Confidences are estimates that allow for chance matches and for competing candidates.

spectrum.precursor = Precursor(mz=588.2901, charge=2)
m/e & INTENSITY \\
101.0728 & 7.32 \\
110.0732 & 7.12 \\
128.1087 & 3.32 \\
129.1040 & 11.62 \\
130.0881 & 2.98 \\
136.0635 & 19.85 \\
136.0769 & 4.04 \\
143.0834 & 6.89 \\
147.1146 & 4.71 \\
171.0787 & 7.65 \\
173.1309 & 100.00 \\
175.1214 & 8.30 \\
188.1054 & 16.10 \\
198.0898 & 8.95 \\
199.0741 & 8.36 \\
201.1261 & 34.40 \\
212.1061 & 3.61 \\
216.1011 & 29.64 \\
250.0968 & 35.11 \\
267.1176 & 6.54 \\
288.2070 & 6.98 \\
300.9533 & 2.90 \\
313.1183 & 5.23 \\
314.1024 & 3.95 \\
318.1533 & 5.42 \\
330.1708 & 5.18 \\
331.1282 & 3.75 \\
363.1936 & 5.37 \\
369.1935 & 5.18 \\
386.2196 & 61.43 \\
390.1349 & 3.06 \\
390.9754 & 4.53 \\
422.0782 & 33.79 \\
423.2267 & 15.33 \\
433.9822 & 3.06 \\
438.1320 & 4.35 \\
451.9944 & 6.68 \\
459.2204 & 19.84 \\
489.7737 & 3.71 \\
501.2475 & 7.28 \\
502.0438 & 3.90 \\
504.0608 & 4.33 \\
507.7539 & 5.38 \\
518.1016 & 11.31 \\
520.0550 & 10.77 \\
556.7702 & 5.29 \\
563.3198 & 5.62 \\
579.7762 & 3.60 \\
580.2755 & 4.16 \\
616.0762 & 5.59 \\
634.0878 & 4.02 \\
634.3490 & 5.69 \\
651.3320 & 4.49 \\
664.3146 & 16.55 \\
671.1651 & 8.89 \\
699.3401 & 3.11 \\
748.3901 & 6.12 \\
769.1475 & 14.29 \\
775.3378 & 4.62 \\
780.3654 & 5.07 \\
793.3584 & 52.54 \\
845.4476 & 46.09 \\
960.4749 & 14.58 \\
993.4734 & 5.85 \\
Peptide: NTDPNASLTDK
How sure: 99%
Molecular formula: C47H78N14O21 | Theoretical neutral mass: 1174.5466 Da | Error: +16.2 ppm | Cleavages seen: 6 of 10 | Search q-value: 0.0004 | Organism: Carnobacterium divergens | Residues the ladder does not order: N1-T2, A6-L8, T9-D10
Labelled peaks: 129.10 = y1-18, 130.09 = y1-17, 147.11 = y1, 188.11 = a2, 198.09 = b2-18, 199.07 = b2-17, 216.10 = b2, 313.12 = b3-18, 314.10 = b3-17, 330.17 = int(LTD), 331.13 = b3, 363.19 = y3, 423.23 = y8^2, 579.78 = prec-17^2, 580.28 = prec-17^2 iso1, 634.35 = y6, 748.39 = y7, 845.45 = y8, 960.47 = y9

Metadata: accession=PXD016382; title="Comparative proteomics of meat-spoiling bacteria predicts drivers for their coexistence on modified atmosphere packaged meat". Sample details: material: bacterial cells; medium: meat simulation medium; time: exponential growth phase. Proteins were cut into peptides with trypsin. Mass spectrometer: Q Exactive HF-X. Fragmentation method: HCD.